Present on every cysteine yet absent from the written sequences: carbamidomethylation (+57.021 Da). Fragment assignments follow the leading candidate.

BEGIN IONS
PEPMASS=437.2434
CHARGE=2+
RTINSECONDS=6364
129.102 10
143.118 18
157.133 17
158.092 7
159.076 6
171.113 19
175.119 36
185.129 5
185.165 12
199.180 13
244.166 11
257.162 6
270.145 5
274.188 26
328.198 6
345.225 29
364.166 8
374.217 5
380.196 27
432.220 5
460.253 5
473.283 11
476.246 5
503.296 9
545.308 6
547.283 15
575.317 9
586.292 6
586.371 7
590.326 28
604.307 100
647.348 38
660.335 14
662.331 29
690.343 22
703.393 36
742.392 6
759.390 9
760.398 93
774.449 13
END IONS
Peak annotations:
175.119 → y_1 +R
274.188 → y_2 +V
345.225 → y_3 +A
460.253 → y_4 +D
547.283 → y_5 +S
604.307 → y_6 +G
760.398 → y_8 +GV
171.113 → b_2 +LG
158.092 → y_1-NH3
257.162 → y_2-NH3
328.198 → y_3-NH3
586.292 → y_6-H2O
742.392 → y_8-H2O
143.118 → a_2
Best candidate: LGVGSDAVR
Match probability: 0.99
Elemental formula: C36H64N12O13; Theoretical neutral mass: 872.4716 Da; Error: +0.8 ppm; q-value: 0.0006; Taxon: Mycobacterium tuberculosis; Precursor neutral mass: 872.472 Da

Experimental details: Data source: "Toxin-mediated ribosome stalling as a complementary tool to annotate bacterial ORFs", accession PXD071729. The sample derives from Mycobacterium tuberculosis H37Rv. Proteins were subjected to digestion with trypsin. Run on Orbitrap Eclipse.